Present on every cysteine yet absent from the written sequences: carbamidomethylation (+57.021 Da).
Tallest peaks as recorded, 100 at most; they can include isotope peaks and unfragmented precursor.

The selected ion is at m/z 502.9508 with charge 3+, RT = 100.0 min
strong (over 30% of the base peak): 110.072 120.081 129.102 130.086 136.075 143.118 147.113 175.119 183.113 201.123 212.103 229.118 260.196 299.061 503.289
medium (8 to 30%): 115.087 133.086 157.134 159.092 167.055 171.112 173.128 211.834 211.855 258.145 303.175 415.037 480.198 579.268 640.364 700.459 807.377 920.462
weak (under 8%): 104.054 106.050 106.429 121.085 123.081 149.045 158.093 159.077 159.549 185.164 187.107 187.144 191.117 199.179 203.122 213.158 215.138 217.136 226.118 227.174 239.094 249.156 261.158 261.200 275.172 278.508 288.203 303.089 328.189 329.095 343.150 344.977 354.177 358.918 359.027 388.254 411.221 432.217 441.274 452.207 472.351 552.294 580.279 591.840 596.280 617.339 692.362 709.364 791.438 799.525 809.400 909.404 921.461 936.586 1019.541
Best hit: IDPNMHVIDIVLK - confident
Mass error: +2.0 ppm | Explained intensity: 37% | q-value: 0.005 | Neutral mass: 1505.831 Da | Residues the ladder does not order: I1-D2, P3-M5, I10-V11
Fragment annotation:
m/z 104.054: imm. M
m/z 110.072: imm. H
m/z 129.102: y1-H2O
m/z 130.086: y1-NH3
m/z 147.113: y1
m/z 201.123: a2
m/z 229.118: b2
m/z 260.196: y2
m/z 261.200: y2 isotope
m/z 472.351: y4
m/z 480.198: int. PNMH
m/z 579.268: int. PNMHV
m/z 700.459: y6
m/z 799.525: y7
m/z 807.377: b7
m/z 920.462: b8
m/z 921.461: b8 isotope
m/z 936.586: y8

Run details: Sample conditions: organism: human gut metagenome; material: feces. The sample was digested using trypsin. MS used: Q Exactive HF.